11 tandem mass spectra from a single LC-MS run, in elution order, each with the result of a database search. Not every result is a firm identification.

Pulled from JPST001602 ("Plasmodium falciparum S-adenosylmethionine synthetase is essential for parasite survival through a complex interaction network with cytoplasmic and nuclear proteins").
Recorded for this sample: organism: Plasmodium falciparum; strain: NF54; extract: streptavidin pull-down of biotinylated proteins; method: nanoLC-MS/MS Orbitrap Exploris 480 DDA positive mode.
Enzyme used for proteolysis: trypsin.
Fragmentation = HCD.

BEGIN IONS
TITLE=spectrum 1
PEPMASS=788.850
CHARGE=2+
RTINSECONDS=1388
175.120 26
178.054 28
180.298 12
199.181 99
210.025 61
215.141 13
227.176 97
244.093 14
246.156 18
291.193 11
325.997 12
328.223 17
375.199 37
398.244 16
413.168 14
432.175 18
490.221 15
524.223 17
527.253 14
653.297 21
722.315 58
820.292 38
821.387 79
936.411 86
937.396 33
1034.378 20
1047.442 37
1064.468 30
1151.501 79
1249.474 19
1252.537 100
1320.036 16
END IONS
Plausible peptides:
* LLTSQDVS[+79.9663]YDEAR - 0.99
Peaks accounted for:
175.120	y1
246.156	y2
375.199	y3
490.221	y4
653.297	y5
820.292	y6
1034.378	y8
1249.474	y10
227.176	b2
328.223	b3
722.315	y6-H3PO4
821.387	y7-H3PO4
936.411	y8-H3PO4
1064.468	y9-H3PO4
1151.501	y10-H3PO4
1252.537	y11-H3PO4
199.181	a2
215.141	internal LT
244.093	internal QD
432.175	internal TSQD

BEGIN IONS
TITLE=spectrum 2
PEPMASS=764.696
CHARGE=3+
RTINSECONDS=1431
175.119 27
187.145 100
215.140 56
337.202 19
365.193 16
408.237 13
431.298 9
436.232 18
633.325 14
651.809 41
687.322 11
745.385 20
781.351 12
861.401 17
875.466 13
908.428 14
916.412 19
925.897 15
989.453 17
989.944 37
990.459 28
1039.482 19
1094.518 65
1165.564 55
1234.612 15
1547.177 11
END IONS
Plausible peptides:
* TLVEQC[+57.0215]VNN[+0.9840]DKDELTVEER - 0.45
* TLVEQC[+57.0215]VN[+0.9840]NDKDELTVEER - 0.40
Peaks accounted for (top candidate):
175.119	y1
633.325	y5
875.466	y7
990.459	y8
861.401	y14^2
989.944	y16^2
1039.482	y17^2
215.140	b2
651.809	b11^2
365.193	y6-NH3^2
916.412	y15-H2O^2
187.145	a2

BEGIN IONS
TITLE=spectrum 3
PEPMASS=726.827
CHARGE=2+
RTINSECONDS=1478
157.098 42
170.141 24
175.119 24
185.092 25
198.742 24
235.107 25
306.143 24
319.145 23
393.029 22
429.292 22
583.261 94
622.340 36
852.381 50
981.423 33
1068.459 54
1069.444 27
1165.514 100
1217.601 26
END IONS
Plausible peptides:
* GVMPSEN[+0.9840]DFSNVR - 0.90
Peaks accounted for:
175.119	y1
622.340	y5
852.381	y7
981.423	y8
1068.459	y9
1165.514	y10
583.261	y10^2
157.098	b2
185.092	internal PS
235.107	internal FS

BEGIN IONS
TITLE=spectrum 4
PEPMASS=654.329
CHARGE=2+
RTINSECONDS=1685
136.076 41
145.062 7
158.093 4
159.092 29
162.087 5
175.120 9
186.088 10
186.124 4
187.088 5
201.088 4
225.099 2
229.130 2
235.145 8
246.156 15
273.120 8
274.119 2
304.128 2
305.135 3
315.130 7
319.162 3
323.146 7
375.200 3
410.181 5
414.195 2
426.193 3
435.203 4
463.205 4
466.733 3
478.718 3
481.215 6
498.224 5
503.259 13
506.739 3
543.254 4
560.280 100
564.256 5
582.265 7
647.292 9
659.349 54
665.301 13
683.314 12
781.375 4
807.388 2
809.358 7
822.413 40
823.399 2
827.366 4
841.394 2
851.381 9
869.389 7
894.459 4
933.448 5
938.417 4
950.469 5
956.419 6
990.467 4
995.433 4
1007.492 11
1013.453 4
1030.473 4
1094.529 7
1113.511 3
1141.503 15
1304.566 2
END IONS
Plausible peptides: unidentified

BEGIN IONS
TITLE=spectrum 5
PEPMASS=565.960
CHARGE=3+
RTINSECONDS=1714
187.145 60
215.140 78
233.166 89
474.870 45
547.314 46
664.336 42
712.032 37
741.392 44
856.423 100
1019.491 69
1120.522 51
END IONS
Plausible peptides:
* LTIFTTYN[+0.9840]GHAEVTK - 0.90
Peaks accounted for:
547.314	y5
741.392	y7
856.423	y8
1019.491	y9
1120.522	y10
215.140	b2
187.145	a2

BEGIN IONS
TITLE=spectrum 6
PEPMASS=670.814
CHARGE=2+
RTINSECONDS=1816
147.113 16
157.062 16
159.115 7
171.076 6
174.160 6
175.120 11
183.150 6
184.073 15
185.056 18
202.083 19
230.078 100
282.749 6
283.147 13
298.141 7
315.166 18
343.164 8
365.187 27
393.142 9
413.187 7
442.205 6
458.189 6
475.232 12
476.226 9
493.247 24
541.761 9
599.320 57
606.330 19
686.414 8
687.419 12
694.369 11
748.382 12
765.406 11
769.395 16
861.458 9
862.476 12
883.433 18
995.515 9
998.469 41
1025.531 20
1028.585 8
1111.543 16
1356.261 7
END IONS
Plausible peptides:
* N[+0.9840]NLDNYIQSMK - 0.65
* NN[+0.9840]LDNYIQSMK - 0.30
Peaks accounted for (top candidate):
147.113	y1
365.187	y3
493.247	y4
606.330	y5
769.395	y6
883.433	y7
998.469	y8
1111.543	y9
230.078	b2
343.164	b3
458.189	b4
475.232	y4-H2O
476.226	y4-NH3
202.083	a2
315.166	a3
393.142	internal DNY

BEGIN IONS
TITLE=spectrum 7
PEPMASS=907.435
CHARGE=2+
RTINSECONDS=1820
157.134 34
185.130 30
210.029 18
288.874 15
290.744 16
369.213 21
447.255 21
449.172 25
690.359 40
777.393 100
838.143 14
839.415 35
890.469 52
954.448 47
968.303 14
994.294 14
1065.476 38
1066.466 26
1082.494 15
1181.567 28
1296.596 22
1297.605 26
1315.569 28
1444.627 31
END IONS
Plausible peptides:
* AITTMDVQN[+0.9840]SYDDVLK - 0.90
Peaks accounted for:
839.415	y7
954.448	y8
1082.494	y9
1181.567	y10
1296.596	y11
185.130	b2
1065.476	y9-NH3
369.213	b4-H2O
157.134	a2
449.172	internal TTMD
1297.605	y11 13C

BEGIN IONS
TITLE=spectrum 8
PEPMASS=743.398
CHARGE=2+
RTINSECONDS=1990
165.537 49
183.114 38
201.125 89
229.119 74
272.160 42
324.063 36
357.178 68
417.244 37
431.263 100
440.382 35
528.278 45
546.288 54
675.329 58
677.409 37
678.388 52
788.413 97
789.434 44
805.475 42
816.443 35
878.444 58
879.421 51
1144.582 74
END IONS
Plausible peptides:
* IDLGADIIEN[+0.9840]GLNK - 0.90
Peaks accounted for:
431.263	y4
546.288	y5
675.329	y6
788.413	y7
1144.582	y11
229.119	b2
201.125	a2
357.178	internal DLGA

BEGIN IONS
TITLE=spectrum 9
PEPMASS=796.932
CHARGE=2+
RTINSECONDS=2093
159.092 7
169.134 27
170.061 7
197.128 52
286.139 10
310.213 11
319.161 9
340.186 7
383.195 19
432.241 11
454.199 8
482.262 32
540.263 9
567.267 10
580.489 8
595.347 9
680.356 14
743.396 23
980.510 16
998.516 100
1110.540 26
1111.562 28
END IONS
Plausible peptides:
* GDLPVIPSAPVDLN[+0.9840]GK - 0.80
Peaks accounted for:
319.161	y3
432.241	y4
743.396	y7
998.516	y10
286.139	b3
383.195	b4
482.262	b5
595.347	b6
980.510	y10-H2O
169.134	internal PV-CO
197.128	internal PV
310.213	internal LPV

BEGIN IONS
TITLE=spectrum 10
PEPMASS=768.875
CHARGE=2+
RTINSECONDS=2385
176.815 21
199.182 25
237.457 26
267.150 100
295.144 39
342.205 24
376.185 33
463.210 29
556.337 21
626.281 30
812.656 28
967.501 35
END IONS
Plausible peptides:
* FFFQDLIYSNN[+0.9840]K - 0.55
* FFFQDLIYSN[+0.9840]NK - 0.30
Peaks accounted for (top candidate):
376.185	y3
463.210	y4
626.281	y5
295.144	b2
267.150	a2
342.205	internal DLI

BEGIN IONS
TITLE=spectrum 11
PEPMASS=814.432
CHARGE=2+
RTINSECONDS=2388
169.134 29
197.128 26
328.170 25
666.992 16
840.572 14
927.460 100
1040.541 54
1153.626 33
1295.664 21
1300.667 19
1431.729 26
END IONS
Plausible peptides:
* PVMFLLPEVQSPDR - 0.90
Peaks accounted for:
927.460	y8
1040.541	y9
1153.626	y10
1300.667	y11
1431.729	y12
197.128	b2
328.170	b3
169.134	a2